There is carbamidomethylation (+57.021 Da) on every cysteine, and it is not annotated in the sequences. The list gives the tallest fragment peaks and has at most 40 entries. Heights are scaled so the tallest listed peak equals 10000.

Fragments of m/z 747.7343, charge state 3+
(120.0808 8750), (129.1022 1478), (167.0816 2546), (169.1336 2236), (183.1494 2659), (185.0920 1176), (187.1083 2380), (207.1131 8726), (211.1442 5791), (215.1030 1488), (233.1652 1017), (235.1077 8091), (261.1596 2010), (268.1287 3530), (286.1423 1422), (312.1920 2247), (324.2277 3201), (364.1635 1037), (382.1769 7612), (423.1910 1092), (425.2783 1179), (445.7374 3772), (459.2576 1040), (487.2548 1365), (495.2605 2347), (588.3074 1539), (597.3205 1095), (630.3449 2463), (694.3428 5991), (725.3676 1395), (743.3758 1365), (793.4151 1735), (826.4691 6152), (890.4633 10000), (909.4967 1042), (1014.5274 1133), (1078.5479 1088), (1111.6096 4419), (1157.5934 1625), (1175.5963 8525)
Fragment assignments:
120.0808	immonium F
129.1022	y1-H2O
167.0816	int. PS-H2O
183.1494	int. PL-CO
185.0920	int. PS
207.1131	a2
211.1442	int. PL
233.1652	int. FL-CO
235.1077	b2
261.1596	int. FL
268.1287	int. PST-H2O
286.1423	int. PST
312.1920	int. TPL
324.2277	int. PLL
364.1635	b3-H2O
382.1769	b3
423.1910	y3
425.2783	int. TPLL
445.7374	y8^2+
459.2576	int. LFTP
487.2548	y9-H2O^2+
495.2605	b4
588.3074	y11^2+
597.3205	int. PVGTIE
630.3449	y6-CH4SO
694.3428	y6
725.3676	b6-H2O
743.3758	b6
793.4151	y7
826.4691	y8-CH4SO
890.4633	y8
1078.5479	y10
1157.5934	y11-H2O
1175.5963	y11
Sequence: SFFLFTPLLPSTPVGTIEM[+15.9949]K (0.99)
Modifications: oxidation on M19; Formula: C107H165N21O29S; Theoretical neutral mass: 2240.1803 Da; Precursor mass error: +0.4 ppm; Bond coverage: 10 of 19; Protein's organism: Saccharomyces cerevisiae; Precursor neutral mass: 2240.181 Da; Order taken from the database: S1-F2, F5-T6, P7-L9, S11-T12, G15-I17, E18-K20

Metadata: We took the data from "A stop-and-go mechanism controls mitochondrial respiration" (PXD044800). Sample origin: Saccharomyces cerevisiae. The study asks how assembly of respiratory complex IV and ATP synthase (complex V) is coordinated in yeast mitochondria, identifying the protein Mra1 as a brake on complex IV assembly. Mitochondria from wild-type and knockout yeast were analysed by complexome profiling (blue-native gel slices) and by differential label-free proteomics of triplicate mitochondrial preparations. Sample conditions: material: mitochondria. The proteins were cleaved with trypsin. The data come from Orbitrap Exploris 480.